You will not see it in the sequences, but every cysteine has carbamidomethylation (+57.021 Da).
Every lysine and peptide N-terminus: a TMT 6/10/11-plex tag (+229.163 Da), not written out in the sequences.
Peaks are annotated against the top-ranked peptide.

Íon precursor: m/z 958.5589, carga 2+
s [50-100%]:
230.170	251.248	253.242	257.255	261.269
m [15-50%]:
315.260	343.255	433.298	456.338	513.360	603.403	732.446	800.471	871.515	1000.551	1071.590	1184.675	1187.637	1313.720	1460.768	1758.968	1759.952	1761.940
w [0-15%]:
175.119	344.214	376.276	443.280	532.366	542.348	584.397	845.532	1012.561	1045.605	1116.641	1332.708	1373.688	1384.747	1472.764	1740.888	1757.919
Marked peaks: cleaved tag 230.170; b9 1071.590; b1 343.255; b8 1000.551; y2 433.298; y5 732.446; b6 800.471; b3 513.360; a1 315.260; b2 456.338; b11 1313.720; y13 1460.768; b10 1184.675; y4 603.403; b7 871.515; y1 376.276; y3 532.366; y8 1045.605; b4 584.397; b12 1384.747; y6 845.532; y9 1116.641
Call: LIGASEAEAIEAVGK - 99%
Mods: only the fixed ones

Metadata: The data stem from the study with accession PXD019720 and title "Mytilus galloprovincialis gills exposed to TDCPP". The sample was obtained from Mytilus galloprovincialis. Sample conditions: run type: fraction series; material: gills; mixed conditions: control, solvent control (acetone) and TDCPP 10 µg/L at 7 and 28 days; extract: high pH reversed-phase peptide fraction; fraction: fraction 4. The proteins were cleaved with trypsin. The peptides were measured on LTQ Orbitrap Elite.